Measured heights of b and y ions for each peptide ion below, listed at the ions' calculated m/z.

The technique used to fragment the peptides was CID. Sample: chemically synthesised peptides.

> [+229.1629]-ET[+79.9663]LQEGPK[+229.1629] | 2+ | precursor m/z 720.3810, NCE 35
359.213 | 11 <b1+>
376.276 | 13 <y1+>
473.328 | 18 <y2+>
530.350 | 62 <y3+>
540.227 | 17 <b2+>
541.278 | 3 <y7++>
653.311 | 7 <b3+>
659.393 | 25 <y4+>
781.369 | 21 <b4+>
787.451 | 22 <y5+>
900.535 | 100 <y6+>
910.412 | 37 <b5+>
967.434 | 11 <b6+>
1064.486 | 2 <b7+>
1081.549 | 3 <y7+>

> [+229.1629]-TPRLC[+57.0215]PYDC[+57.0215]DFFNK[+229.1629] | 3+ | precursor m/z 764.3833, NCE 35
331.218 | 4 <b1+>
376.276 | 11 <y1+>
429.247 | 3 <b5++>
490.319 | 14 <y2+>
559.305 | 4 <b7++>
584.372 | 1 <b3+>
616.818 | 100 <b8++>
637.387 | 16 <y3+>
696.834 | 4 <b9++>
697.456 | 4 <b4+>
717.832 | 3 <y9++>
754.347 | 32 <b10++>
784.456 | 37 <y4+>
827.881 | 15 <b11++>
857.486 | 2 <b5+>
899.482 | 6 <y5+>
901.416 | 10 <b12++>
958.437 | 10 <b13++>
980.966 | 16 <y13++>
1059.513 | 51 <y6+>
1174.540 | 3 <y7+>
1232.630 | 4 <b8+>
1434.656 | 3 <y9+>
1507.687 | 2 <b10+>

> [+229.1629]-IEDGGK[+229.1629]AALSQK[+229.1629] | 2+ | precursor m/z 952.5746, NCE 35
343.254 | 4 <b1+>
376.276 | 10 <y1+>
472.297 | 16 <b2+>
504.334 | 4 <y2+>
587.324 | 76 <b3+>
591.366 | 17 <y3+>
600.853 | 2 <b8++>
602.395 | 2 <y7++>
630.906 | 2 <y8++>
644.345 | 2 <b4+>
657.395 | 4 <b9++>
659.416 | 100 <y9++>
700.911 | 3 <b10++>
701.367 | 2 <b5+>
704.450 | 11 <y4+>
716.930 | 14 <y10++>
764.940 | 5 <b11++>
775.488 | 11 <y5+>
781.451 | 10 <y11++>
846.525 | 12 <y6+>
1058.625 | 7 <b6+>
1129.662 | 6 <b7+>
1200.699 | 9 <b8+>
1203.782 | 3 <y7+>
1260.804 | 2 <y8+>
1313.783 | 11 <b9+>
1317.825 | 86 <y9+>
1400.815 | 4 <b10+>
1432.852 | 11 <y10+>
1528.874 | 7 <b11+>
1561.895 | 8 <y11+>

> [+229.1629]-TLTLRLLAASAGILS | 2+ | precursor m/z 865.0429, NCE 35
331.218 | 3 <b1+>
444.302 | 2 <b2+>
520.855 | 2 <b7++>
545.350 | 2 <b3+>
547.309 | 2 <y6+>
556.374 | 2 <b8++>
591.892 | 4 <b9++>
592.872 | 3 <y12++>
618.346 | 1 <y7+>
635.408 | 6 <b10++>
643.396 | 1 <y13++>
658.434 | 1 <b4+>
670.927 | 9 <b11++>
689.383 | 3 <y8+>
699.438 | 51 <b12++>
699.938 | 26 <y14++>
755.980 | 59 <b13++>
802.467 | 3 <y9+>
812.522 | 100 <b14++>
814.535 | 8 <b5+>
927.619 | 1 <b6+>
1040.703 | 12 <b7+>
1071.652 | 1 <y11+>
1111.740 | 5 <b8+>
1182.777 | 8 <b9+>
1184.736 | 2 <y12+>
1269.809 | 3 <b10+>
1285.784 | 4 <y13+>
1340.846 | 2 <b11+>
1397.868 | 6 <b12+>
1398.868 | 5 <y14+>
1510.952 | 4 <b13+>

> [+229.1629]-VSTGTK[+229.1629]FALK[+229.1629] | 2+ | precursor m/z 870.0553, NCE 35
329.239 | 27 <b1+>
376.276 | 60 <y1+>
416.271 | 16 <b2+>
489.360 | 40 <y2+>
517.318 | 23 <b3+>
532.865 | 8 <y5++>
560.397 | 32 <y3+>
574.340 | 9 <b4+>
583.389 | 8 <y6++>
590.361 | 20 <b7++>
611.900 | 28 <y7++>
625.879 | 39 <b8++>
662.424 | 26 <y8++>
675.387 | 11 <b5+>
682.421 | 41 <b9++>
705.940 | 100 <y9++>
707.465 | 54 <y4+>
1032.645 | 35 <b6+>
1064.723 | 21 <y5+>
1165.771 | 13 <y6+>
1179.714 | 32 <b7+>
1222.792 | 45 <y7+>
1250.751 | 50 <b8+>
1323.840 | 29 <y8+>
1363.835 | 67 <b9+>
1410.872 | 94 <y9+>

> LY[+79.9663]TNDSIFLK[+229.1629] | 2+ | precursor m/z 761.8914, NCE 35
357.121 | 15 <b2+>
376.276 | 57 <y1+>
458.169 | 7 <b3+>
476.289 | 1 <y6++>
489.360 | 43 <y2+>
572.212 | 6 <b4+>
583.835 | 2 <y8++>
636.428 | 100 <y3+>
687.239 | 17 <b5+>
705.349 | 3 <y9++>
749.512 | 16 <y4+>
774.271 | 4 <b6+>
836.544 | 21 <y5+>
887.355 | 21 <b7+>
951.571 | 8 <y6+>
1034.423 | 11 <b8+>
1065.614 | 8 <y7+>
1147.507 | 20 <b9+>
1166.662 | 17 <y8+>

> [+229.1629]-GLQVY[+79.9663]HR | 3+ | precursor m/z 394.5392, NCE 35
156.593 | 13 <y2++>
175.119 | 18 <y1+>
278.107 | 35 <y3++>
287.192 | 18 <b1+>
312.178 | 58 <y2+>
327.642 | 40 <y4++>
400.276 | 53 <b2+>
448.213 | 2 <y6++>
504.249 | 13 <b6++>
528.334 | 100 <b3+>
555.208 | 100 <y3+>
627.403 | 42 <b4+>
654.276 | 54 <y4+>
870.432 | 6 <b5+>

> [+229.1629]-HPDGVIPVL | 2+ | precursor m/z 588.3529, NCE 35
231.170 | 2 <y2+>
318.669 | 1 <b4++>
328.223 | 44 <y3+>
367.229 | 8 <b1+>
368.203 | 6 <b5++>
424.745 | 13 <b6++>
441.307 | 19 <y4+>
464.282 | 2 <b2+>
473.271 | 29 <b7++>
522.806 | 87 <b8++>
540.376 | 3 <y5+>
579.309 | 33 <b3+>
735.399 | 8 <b5+>
809.477 | 8 <y8+>
848.483 | 100 <b6+>
945.536 | 2 <b7+>
1044.604 | 2 <b8+>

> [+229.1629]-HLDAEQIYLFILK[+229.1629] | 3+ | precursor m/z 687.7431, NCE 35
375.260 | 2 <y4++>
376.276 | 42 <y1+>
462.243 | 3 <b6++>
489.360 | 33 <y2+>
518.785 | 9 <b7++>
600.317 | 13 <b8++>
602.444 | 12 <y3+>
656.859 | 25 <b9++>
666.377 | 4 <b4+>
730.393 | 64 <b10++>
749.512 | 11 <y4+>
786.935 | 100 <b11++>
843.477 | 84 <b12++>
862.596 | 2 <y5+>
1036.562 | 2 <b7+>
1199.626 | 1 <b8+>

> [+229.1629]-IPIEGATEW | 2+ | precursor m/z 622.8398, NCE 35
205.097 | 25 <y1+>
334.140 | 12 <y2+>
343.254 | 31 <b1+>
435.187 | 19 <y3+>
506.225 | 38 <y4+>
553.391 | 28 <b3+>
563.246 | 9 <y5+>
682.434 | 16 <b4+>
692.289 | 22 <y6+>
739.455 | 3 <b5+>
810.492 | 38 <b6+>
902.425 | 44 <y8+>
911.540 | 38 <b7+>
1040.583 | 100 <b8+>

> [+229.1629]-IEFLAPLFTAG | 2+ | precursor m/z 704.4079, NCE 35
395.193 | 5 <y4+>
605.329 | 86 <y6+>
619.365 | 10 <b3+>
676.366 | 67 <y7+>
732.449 | 29 <b4+>
803.486 | 100 <b5+>
1013.623 | 14 <b7+>
1160.692 | 14 <b8+>

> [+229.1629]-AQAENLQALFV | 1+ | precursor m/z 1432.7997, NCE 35
429.266 | 2 <b2+>
500.303 | 3 <b3+>
629.346 | 7 <b4+>
743.389 | 15 <b5+>
856.473 | 26 <b6+>
984.531 | 39 <b7+>
1055.568 | 61 <b8+>
1168.652 | 100 <b9+>
1315.721 | 64 <b10+>

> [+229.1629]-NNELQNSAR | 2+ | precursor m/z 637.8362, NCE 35
246.156 | 5 <y2+>
333.188 | 15 <y3+>
344.213 | 22 <b1+>
344.690 | 6 <y6++>
409.212 | 1 <y7++>
447.231 | 15 <y4+>
458.256 | 24 <b2+>
575.290 | 24 <y5+>
587.299 | 100 <b3+>
688.374 | 72 <y6+>
700.383 | 53 <b4+>
817.416 | 19 <y7+>
828.441 | 61 <b5+>
931.459 | 32 <y8+>
942.484 | 27 <b6+>
1029.516 | 23 <b7+>
1100.553 | 37 <b8+>

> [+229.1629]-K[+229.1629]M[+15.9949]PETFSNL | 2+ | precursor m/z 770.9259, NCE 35
480.783 | 9 <b4++>
531.307 | 9 <b5++>
587.428 | 18 <b1+>
604.841 | 27 <b6++>
648.357 | 27 <b7++>
705.379 | 100 <b8++>
734.464 | 9 <b2+>